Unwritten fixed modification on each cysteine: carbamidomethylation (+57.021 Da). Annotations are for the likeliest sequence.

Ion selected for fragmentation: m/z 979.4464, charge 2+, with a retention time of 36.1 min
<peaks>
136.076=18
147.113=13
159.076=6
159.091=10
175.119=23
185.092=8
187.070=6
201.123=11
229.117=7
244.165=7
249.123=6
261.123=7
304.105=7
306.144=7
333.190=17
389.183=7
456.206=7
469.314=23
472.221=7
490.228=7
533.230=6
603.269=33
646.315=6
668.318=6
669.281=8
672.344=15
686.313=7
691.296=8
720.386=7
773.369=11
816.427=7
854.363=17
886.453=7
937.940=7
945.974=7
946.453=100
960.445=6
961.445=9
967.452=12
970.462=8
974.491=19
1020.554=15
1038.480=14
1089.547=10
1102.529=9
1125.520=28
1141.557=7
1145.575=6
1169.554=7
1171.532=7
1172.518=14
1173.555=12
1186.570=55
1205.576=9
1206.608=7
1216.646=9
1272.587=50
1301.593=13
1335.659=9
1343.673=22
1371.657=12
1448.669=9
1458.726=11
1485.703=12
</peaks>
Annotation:
175.119  y1 +R
333.190  y3 +GT
691.296  y6 +NED
854.363  y7 +Y
967.452  y8 +L
1038.480  y9 +A
1125.520  y10 +S
1272.587  y11 +F
1371.657  y12 +V
1485.703  y13 +N
686.313  b8
669.281  b8-NH3
306.144  internal FSA
136.076  immonium Y
Peptide: GAGTDANVFSALYNEDGTR
Estimated probability: 0.99
Also possible: -
PTMs: none
Elemental formula: C82H124N24O32
Calculated monoisotopic mass: 1956.8813 Da
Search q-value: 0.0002
Order not shown by the fragments: G1-A6, N14-D16, G17-T18

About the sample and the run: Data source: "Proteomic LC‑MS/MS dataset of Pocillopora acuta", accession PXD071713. Source species: Pocillopora acuta. Proteins were cut into peptides with trypsin. Fragmentation: HCD; instrument: Q Exactive HF.